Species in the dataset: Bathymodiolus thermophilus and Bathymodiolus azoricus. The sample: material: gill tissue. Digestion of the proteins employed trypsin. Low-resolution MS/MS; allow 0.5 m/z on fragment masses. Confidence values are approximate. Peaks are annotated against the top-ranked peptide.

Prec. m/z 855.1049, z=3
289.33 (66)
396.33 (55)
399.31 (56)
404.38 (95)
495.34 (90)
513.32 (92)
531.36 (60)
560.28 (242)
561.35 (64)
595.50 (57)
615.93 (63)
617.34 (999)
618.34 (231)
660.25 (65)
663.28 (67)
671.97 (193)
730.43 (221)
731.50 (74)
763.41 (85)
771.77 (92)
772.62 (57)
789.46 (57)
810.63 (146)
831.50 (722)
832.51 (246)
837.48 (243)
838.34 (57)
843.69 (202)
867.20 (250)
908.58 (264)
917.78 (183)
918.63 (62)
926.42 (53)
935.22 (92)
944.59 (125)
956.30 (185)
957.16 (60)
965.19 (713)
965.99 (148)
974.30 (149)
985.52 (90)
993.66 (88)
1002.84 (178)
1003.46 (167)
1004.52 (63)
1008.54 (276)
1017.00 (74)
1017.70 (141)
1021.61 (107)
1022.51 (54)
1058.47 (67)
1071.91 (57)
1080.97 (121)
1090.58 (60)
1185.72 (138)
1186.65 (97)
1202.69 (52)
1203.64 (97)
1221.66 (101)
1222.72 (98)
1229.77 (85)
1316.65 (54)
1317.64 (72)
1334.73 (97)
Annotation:
m/z 289.33: y2
m/z 404.38: y3 or b8^2+
m/z 513.32: b6-H2O
m/z 531.36: b6
m/z 560.28: y5
m/z 561.35: y5 isotope
m/z 617.34: y6
m/z 618.34: y6 isotope
m/z 671.97: y13^2+
m/z 730.43: y7
m/z 731.50: y7 isotope
m/z 789.46: b8-H2O
m/z 810.63: b16^2+
m/z 831.50: y8
m/z 832.51: y8 isotope
m/z 867.20: b17^2+
m/z 908.58: b9 or b18-H2O^2+
m/z 917.78: b18^2+
m/z 944.59: y9
m/z 965.19: b19-H2O^2+
m/z 974.30: b19^2+
m/z 1002.84: b20^2+
m/z 1003.46: b10-H2O
m/z 1004.52: b10-H2O isotope
m/z 1017.00: y19^2+
m/z 1021.61: b10
m/z 1022.51: b10 isotope
m/z 1058.47: y10
m/z 1080.97: b22^2+
m/z 1090.58: b11-H2O
m/z 1203.64: b12-H2O
m/z 1221.66: b12
m/z 1222.72: b12 isotope
m/z 1229.77: y12
m/z 1316.65: b13-H2O
m/z 1334.73: b13
Sequence: ESGGTVFETLSILGNNITIGGVDNR
Certainty: firm
Calculated monoisotopic mass: 2562.2926 Da
Precursor error: +0.1 ppm
Matched intensity: 70%
Backbone bonds with an ion: 12 of 24
Precursor neutral mass: 2562.293 Da